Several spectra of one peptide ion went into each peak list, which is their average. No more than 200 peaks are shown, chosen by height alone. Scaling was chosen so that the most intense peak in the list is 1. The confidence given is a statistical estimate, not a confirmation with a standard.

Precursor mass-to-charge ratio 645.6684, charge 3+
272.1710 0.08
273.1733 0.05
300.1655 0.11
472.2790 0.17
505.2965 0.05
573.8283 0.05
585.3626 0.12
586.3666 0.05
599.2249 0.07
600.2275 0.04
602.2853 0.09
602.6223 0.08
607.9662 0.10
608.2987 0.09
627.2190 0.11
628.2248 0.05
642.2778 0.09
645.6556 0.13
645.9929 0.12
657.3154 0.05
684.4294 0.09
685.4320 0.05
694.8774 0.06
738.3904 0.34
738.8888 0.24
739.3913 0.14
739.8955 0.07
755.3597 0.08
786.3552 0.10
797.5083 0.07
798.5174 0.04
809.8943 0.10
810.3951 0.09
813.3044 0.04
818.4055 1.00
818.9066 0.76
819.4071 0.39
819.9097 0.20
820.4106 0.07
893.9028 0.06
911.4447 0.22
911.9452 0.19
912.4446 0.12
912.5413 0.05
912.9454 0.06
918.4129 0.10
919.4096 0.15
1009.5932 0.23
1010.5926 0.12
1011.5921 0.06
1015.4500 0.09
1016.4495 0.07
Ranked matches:
1) LWC(+57.02)SQNHPDLVLPSLR, probability 0.99
Modifications: carbamidomethylation on C3; Elemental formula: C86H135N25O24S; Monoisotopic mass: 1933.9833 Da; Share of listed intensity explained: 81%; Backbone bonds with an ion: 11 of 15; Order not shown by the fragments: Q5-N6, P13-R16
Marked peaks: [(272.1710, "a2"), (300.1655, "b2"), (472.2790, "y4"), (505.2965, "y9(2+)"), (573.8283, "y10(2+)"), (585.3626, "y5"), (586.3666, "y5 13C"), (607.9662, "y15(3+)"), (608.2987, "y15(3+) 13C"), (645.6556, "precursor(3+)"), (645.9929, "precursor(3+) 13C"), (684.4294, "y6"), (685.4320, "y6 13C"), (694.8774, "y12(2+)"), (738.3904, "y13(2+)"), (738.8888, "y13(2+) 13C"), (739.3913, "y13(2+) 13C2"), (739.8955, "y13(2+) 13C3"), (797.5083, "y7"), (798.5174, "y7 13C"), (809.8943, "y14-NH3(2+)"), (810.3951, "y14-NH3(2+) 13C"), (818.4055, "y14(2+)"), (818.9066, "y14(2+) 13C"), (819.4071, "y14(2+) 13C2"), (819.9097, "y14(2+) 13C3"), (911.4447, "y15(2+)"), (911.9452, "y15(2+) 13C"), (912.4446, "y15(2+) 13C2"), (912.5413, "y8"), (912.9454, "y15(2+) 13C3"), (1009.5932, "y9"), (1010.5926, "y9 13C"), (1011.5921, "y9 13C2")]

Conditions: Sample origin: Zea mays. Fragment ions were generated by CID.